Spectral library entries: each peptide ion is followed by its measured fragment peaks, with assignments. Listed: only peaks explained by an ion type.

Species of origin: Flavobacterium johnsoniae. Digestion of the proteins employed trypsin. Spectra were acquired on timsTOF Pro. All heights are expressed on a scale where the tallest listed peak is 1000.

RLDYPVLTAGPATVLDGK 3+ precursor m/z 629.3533
319.16/47 (y3)
323.17/136 (b5^2)
367.21/33 (b3-H2O)
385.21/83 (b3)
391.72/29 (y8-H2O^2)
420.23/31 (y9-H2O^2)
429.24/67 (b7^2)
432.25/121 (y4)
470.77/106 (b8-H2O^2)
479.77/16 (b8^2)
531.31/68 (y5)
535.28/34 (b10-NH3^2)
548.28/852 (b4)
571.83/36 (y12^2)
618.84/22 (b12-H2O^2)
632.36/380 (y6)
703.40/116 (y7)
716.41/154 (a6)
744.40/913 (b6)
800.45/806 (y8)
840.46/19 (b7-NH3)
857.48/1000 (b7)
928.51/202 (y10)
940.53/130 (b8-H2O)
1011.55/108 (b9-H2O)
1029.57/116 (b9)
1068.58/33 (b10-H2O)
1086.58/151 (b10)
1142.65/49 (y12)
Probability: 99%

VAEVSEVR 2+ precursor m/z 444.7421
257.16/22 (y2-NH3)
274.18/103 (y2)
403.22/70 (y3)
490.27/659 (y4)
589.33/572 (y5)
700.36/107 (y6-H2O)
718.37/1000 (y6)
789.41/841 (y7)
Probability: 99%